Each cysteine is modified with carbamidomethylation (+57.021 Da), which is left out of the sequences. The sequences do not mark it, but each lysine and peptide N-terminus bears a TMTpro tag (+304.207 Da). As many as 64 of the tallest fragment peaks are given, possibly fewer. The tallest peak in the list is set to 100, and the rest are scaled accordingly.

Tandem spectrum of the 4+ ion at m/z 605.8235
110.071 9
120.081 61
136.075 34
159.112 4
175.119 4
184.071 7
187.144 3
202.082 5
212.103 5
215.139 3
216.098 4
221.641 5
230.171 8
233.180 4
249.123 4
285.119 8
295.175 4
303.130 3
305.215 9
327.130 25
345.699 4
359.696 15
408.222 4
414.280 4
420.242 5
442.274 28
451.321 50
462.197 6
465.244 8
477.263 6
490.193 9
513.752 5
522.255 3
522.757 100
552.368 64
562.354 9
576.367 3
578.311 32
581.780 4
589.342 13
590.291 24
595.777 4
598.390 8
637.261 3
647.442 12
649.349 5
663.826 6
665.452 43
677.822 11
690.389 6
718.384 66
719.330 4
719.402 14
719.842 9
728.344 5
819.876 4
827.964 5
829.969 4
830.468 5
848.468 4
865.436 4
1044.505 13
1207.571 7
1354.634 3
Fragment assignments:
- 451.321: y1 +K
- 552.368: y2 +T
- 665.452: y3 +L
- 442.274: b1 +H
- 221.641: b1(2+)
- 589.342: b2 +F
- 295.175: b2(2+)
- 718.384: b3 +E
- 359.696: b3(2+)
- 408.222: b4(2+) +P
- 465.244: b5(2+) +N
- 1044.505: b6 +D
- 522.757: b6(2+)
- 1207.571: b7 +Y
- 1354.634: b8 +F
- 677.822: b8(2+)
- 728.344: b9(2+) +T
- 647.442: y3-H2O
- 513.752: b6-H2O(2+)
- 595.777: b7-NH3(2+)
- 819.876: b11-H2O(2+)
- 414.280: a1
- 690.389: a3
- 184.071: NS-H2O internal
- 187.144: LT-CO internal
- 202.082: NS internal
- 212.103: PN internal
- 215.139: LT internal
- 216.098: TN internal
- 249.123: FT internal
- 285.119: TNS-H2O internal
- 303.130: TNS internal
- 327.130: PND internal
- 490.193: PNDY internal
- 637.261: PNDYF internal
- 110.071: imm(H)
- 120.081: imm(F)
- 136.075: imm(Y)
- 305.215: intact tag
Proposed peptide: HFEPNDYFTNSVLTK
ID confidence: 0.99
Modifications: only the fixed ones
Elemental formula: C99[13C]14H168N22[15N]4O32
Calculated monoisotopic mass: 2419.2669 Da
Mass error: -0.8 ppm
Cleavages seen: 12 of 14
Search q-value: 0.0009
From protein: Nucleosome assembly protein 1-like 4 (NAP1L4, Q99733)
Organism: Homo sapiens
Termini: one end was not made by the enzyme

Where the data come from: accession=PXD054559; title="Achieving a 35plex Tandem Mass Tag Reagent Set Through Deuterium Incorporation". The biological material was derived from Homo sapiens. Experimental condition: material: cells. The sample was digested using trypsin. Peptide fragmentation: HCD.